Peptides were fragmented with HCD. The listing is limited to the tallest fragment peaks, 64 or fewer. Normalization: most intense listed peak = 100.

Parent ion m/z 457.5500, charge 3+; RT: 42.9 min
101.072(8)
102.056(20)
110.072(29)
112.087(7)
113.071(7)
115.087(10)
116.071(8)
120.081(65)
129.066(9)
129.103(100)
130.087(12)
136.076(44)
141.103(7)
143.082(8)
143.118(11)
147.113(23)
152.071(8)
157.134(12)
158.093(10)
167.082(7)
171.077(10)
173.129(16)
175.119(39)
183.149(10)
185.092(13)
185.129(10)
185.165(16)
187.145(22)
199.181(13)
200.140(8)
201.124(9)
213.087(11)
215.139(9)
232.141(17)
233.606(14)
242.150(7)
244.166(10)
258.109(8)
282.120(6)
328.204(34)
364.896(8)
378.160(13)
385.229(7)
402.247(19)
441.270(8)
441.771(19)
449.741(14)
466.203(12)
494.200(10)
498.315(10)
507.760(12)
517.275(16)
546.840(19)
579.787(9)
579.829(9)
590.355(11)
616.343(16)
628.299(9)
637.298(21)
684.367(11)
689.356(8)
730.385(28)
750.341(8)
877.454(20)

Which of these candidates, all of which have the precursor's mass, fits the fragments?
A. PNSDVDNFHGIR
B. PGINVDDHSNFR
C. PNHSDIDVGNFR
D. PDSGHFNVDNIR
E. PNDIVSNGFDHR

Pick D, PDSGHFNVDNIR. Counting the matched b and y ions gives 2 for A, 2 for B, 2 for C, 12 for D and 2 for E.

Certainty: 90%
Peak assignments:
m/z 175.119: y1 +R
m/z 402.247: y3 +NI
m/z 517.275: y4 +D
m/z 616.343: y5 +V
m/z 730.385: y6 +N
m/z 877.454: y7 +F
m/z 507.760: y8++ +H
m/z 579.787: y10++ +SG
m/z 637.298: y11++ +D
m/z 213.087: b2 +PD
m/z 494.200: b5 +SGH
m/z 378.160: b7++ +FN
m/z 158.093: y1-NH3
m/z 628.299: y11-H2O++
m/z 185.092: a2
m/z 466.203: a5
m/z 282.120: internal SGH
m/z 110.072: imm H
m/z 112.087: imm R-NH3
m/z 120.081: imm F